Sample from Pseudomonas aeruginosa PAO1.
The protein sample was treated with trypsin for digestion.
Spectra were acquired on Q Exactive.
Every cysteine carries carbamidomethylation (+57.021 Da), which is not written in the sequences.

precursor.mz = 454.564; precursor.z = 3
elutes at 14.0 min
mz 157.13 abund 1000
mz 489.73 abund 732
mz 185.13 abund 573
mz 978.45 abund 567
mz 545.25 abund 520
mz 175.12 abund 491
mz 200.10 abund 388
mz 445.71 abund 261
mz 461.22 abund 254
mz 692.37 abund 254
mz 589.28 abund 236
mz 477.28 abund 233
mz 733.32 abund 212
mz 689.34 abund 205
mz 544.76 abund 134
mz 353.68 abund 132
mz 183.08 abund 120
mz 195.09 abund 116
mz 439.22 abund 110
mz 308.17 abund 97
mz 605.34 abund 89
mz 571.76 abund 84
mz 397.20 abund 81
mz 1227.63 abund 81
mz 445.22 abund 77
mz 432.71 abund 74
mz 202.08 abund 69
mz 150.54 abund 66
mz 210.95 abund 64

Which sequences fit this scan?
ALAQGGGDSQSSKR
Confidence: firm
Not ruled out: nothing close

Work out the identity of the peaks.
a(2) = 157.13 | y(10)²⁺ = 489.73 | b(2) = 185.13 | y(10) = 978.45 | y(11)-NH3²⁺ = 545.25 | y(1) = 175.12 | int AQ = 200.10 | y(9)²⁺ = 461.22 | y(6) = 692.37 | y(12)²⁺ = 589.28 | y(4) = 477.28 | y(11)-H2O²⁺ = 544.76 | y(5) = 605.34 | y(8)²⁺ = 432.71

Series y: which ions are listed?
y1, y4, y5, y6, y8, y9, y10 and y12.

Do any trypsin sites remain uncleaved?
The enzyme failed to cut after K13, giving a count of 1.